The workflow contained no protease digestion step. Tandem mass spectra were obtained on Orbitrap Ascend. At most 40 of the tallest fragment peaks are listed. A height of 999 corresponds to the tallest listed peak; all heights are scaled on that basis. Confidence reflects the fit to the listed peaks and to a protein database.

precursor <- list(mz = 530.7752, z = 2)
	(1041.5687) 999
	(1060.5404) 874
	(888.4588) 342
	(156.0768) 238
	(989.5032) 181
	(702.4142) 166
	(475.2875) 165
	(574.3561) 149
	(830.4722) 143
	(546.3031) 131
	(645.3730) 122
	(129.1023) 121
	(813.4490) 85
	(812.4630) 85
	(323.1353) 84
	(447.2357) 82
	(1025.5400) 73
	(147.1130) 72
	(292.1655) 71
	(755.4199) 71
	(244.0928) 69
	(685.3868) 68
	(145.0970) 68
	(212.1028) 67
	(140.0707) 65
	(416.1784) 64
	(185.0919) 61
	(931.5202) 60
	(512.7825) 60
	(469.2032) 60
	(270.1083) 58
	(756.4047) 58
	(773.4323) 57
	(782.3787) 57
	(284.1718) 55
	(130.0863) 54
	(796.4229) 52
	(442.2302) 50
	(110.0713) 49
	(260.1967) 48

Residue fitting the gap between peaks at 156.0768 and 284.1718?
With a residue mass of 128.0950, lysine (K) matches the gap of 128.0950.

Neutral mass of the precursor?
M = (m/z − 1.00728) × 2 = 1059.536 Da.

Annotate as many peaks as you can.
156.0768: y1 +H, 284.1718: y2 +K, 447.2357: y3 +Y, 546.3031: y4 +V, 645.3730: y5 +V, 773.4323: y6 +Q, 888.4588: y7 +D, 989.5032: y8 +T, 416.1784: b4, 756.4047: y6-NH3, 270.1083: b3-H2O, 145.0970: a2, 1060.5404: parent, 442.2302: internal DQVV, 110.0713: H immonium

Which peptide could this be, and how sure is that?
ATDQVVYKH
ID confidence: 99%
Runners-up: none
Likely interfering peptide: QTQQVNTLK, 2+, precursor 530.29. Ions: 147.1130: y1, 260.1967: y2, 475.2875: y4, 574.3561: y5, 702.4142: y6, 830.4722: y7, 931.5202: y8